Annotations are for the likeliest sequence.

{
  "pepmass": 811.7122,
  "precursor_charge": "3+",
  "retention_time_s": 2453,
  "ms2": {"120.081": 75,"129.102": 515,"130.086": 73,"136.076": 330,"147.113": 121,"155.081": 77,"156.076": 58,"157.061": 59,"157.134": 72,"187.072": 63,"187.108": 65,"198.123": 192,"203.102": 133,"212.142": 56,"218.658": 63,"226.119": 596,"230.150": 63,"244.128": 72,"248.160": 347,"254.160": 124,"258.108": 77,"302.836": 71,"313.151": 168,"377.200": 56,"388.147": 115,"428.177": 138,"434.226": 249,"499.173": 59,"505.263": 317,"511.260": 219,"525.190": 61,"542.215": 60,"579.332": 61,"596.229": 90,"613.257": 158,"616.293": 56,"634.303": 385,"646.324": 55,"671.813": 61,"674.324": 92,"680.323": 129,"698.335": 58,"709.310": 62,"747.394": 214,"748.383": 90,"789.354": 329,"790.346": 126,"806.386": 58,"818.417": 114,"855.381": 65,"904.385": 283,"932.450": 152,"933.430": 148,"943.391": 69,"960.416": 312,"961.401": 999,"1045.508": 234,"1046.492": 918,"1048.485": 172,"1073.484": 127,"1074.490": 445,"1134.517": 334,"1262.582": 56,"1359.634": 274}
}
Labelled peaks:
961.401 b(9)
1046.492 a(10)
226.119 PQ internal
129.102 y(1)-H2O
1074.490 b(10)
634.303 y(6)
248.160 y(2)
1134.517 y(11)
136.076 Y immonium
789.354 b(7)
505.263 y(5)
904.385 b(8)
1359.634 y(13)
434.226 y(4)
511.260 b(5)
747.394 y(7)
198.123 PQ-CO internal
313.151 PQS internal
613.257 PQSDNA internal
932.450 y(9)
428.177 PQSD internal
680.323 y(13) 2+
254.160 b(2)
147.113 y(1)
388.147 SDNA internal
818.417 y(8)
674.324 b(6)
258.108 GAE internal
130.086 y(1)-NH3
244.128 y(5)-H2O 2+
943.391 b(9)-H2O
187.072 GE internal
230.150 y(2)-H2O
671.813 y(13)-NH3 2+
616.293 y(6)-H2O
377.200 y(3)
1262.582 y(12)
Suggested sequence: PRGAEYDN[Deamidated]GIPQSDNAIEAGETK
Probability: 98%
Calculated mass: 2432.1092 Da
Mass error: +2.3 ppm
Intensity explained: 78%
Backbone bonds with an ion: 18 of 22
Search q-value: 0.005
Measured neutral mass: 2432.115 Da

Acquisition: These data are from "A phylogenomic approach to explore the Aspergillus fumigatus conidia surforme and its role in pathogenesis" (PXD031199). Sample details: material: conidial surface peptides (trypsin shaving); medium: potato dextrose agar. Protease: trypsin. Instrument used: Q Exactive HF.